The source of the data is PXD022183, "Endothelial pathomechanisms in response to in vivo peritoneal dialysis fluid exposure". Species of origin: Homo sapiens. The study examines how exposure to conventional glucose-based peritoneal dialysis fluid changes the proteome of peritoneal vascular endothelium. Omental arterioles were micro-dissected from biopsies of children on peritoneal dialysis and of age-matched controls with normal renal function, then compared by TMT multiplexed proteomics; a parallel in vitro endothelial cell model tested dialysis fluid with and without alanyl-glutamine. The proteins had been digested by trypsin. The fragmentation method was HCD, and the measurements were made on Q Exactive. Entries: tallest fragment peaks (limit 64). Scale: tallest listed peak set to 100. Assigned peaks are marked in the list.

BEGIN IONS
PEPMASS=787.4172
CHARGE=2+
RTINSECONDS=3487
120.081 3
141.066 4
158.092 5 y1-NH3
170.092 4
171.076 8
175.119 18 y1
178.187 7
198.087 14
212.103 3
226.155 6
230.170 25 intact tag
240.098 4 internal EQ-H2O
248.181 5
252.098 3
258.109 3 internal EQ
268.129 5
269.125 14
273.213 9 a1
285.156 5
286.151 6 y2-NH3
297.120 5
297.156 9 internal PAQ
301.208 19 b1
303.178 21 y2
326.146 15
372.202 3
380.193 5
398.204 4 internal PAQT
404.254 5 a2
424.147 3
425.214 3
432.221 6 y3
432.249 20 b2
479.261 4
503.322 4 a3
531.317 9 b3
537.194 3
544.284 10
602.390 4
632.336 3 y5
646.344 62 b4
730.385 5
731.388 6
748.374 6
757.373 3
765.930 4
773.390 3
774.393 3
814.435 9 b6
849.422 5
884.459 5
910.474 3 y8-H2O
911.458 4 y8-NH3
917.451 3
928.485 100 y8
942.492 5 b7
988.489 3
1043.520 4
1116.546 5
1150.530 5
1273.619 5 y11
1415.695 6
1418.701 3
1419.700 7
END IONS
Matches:
1) (tmt)-AMVDPAQTVEQR: 99%
Precursor mass error: +4.2 ppm; Matched intensity: 63%; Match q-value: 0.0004; Precursor neutral mass: 1572.820 Da; Stretches of unproven order: P5-A6, T8-V9